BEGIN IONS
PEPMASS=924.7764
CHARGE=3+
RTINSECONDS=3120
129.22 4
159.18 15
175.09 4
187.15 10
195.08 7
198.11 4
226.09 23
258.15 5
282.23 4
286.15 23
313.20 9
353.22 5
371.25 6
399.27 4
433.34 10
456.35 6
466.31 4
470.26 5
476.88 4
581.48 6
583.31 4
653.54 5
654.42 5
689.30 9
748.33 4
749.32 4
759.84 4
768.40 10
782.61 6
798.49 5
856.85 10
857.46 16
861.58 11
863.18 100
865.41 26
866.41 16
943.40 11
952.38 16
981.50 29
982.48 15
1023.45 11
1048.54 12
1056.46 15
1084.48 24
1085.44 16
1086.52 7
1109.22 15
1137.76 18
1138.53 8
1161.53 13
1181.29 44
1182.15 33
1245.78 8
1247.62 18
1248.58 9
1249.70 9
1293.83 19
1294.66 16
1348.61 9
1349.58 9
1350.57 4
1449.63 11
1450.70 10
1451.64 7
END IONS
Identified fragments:
175.09,y1 +R
768.40,y8
865.41,y9 +P
433.34,y9++
952.38,y10 +S
476.88,y10++
1109.22,y21++
1137.76,y22++ +G
1181.29,y23++ +S
1293.83,y25++ +PQ
863.18,y25+++
187.15,b2 +SV
653.54,b7
782.61,b15++
689.30,b13++ or y14-H2O++
1023.45,y11 or b10
866.41,y9 M+1
Candidates, best first:
1. SVPQSGPTVR(+14.02)PQEDAWASPGAYGMGGR (leaning)

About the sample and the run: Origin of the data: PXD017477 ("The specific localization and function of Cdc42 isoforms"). Species of origin: Homo sapiens. Recorded for this sample: strain: HEK; material: cell lysate; extract: GFP-Trap immunoprecipitation, on-bead trypsin/LysC digest; time: 2 days after transfection. Cleaved with trypsin. Peptides were fragmented with HCD and the spectra were recorded on Orbitrap Fusion. Fragment tolerance: 0.5 m/z.